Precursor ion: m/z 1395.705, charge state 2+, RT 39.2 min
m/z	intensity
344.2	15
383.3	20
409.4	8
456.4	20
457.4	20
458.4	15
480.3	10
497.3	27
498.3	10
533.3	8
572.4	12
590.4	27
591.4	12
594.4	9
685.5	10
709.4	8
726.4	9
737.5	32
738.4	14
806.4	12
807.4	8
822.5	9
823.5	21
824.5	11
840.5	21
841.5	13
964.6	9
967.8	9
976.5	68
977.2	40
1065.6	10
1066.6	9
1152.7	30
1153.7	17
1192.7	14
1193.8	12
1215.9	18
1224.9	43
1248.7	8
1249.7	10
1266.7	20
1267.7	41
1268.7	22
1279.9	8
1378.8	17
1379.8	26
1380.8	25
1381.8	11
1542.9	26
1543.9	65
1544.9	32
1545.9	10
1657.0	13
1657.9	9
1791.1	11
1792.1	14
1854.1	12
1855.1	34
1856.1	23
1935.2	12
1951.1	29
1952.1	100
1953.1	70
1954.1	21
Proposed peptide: TNQPLGDNPPTIYINSTNIFGGTEVK
P(correct): 99%
Other contenders: none in contention
Calculated mass: 2789.3872 Da | Matched intensity: 39% | Cleavages seen: 13 of 25 | Residues the ladder does not order: T1-Q3, P4-D7, P10-I12, N18-I19, G22-K26
Fragment ions: [(344.2, "b3+"), (533.3, "y5+"), (572.4, "y6-H2O+"), (590.4, "y6+"), (591.4, "y6+ isotope"), (594.4, "b6-NH3+"), (709.4, "b7-NH3+"), (726.4, "b7+"), (737.5, "y7+"), (738.4, "y7+ isotope"), (822.5, "b8-H2O+"), (823.5, "b8-NH3+"), (824.5, "b8-NH3+ isotope"), (840.5, "b8+"), (841.5, "b8+ isotope"), (964.6, "y9+"), (976.5, "y18++"), (1065.6, "y10+"), (1066.6, "y10+ isotope"), (1152.7, "y11+"), (1153.7, "y11+ isotope"), (1248.7, "b12+"), (1249.7, "y12-NH3+"), (1266.7, "y12+"), (1379.8, "y13+"), (1380.8, "y13+ isotope"), (1542.9, "y14+"), (1854.1, "y17+"), (1951.1, "y18+")]

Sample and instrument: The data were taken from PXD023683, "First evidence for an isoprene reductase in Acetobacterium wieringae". Sample details: organism: enrichment culture (Acetobacterium wieringae and Comamonas sp.); material: cells; medium: H2/bicarbonate minimal medium; treatment: no isoprene; time: 10 days. Proteins were digested with trypsin. The spectra come from Orbitrap Fusion Lumos, and fragmentation was by HCD. Fragment tolerance: 0.5 m/z.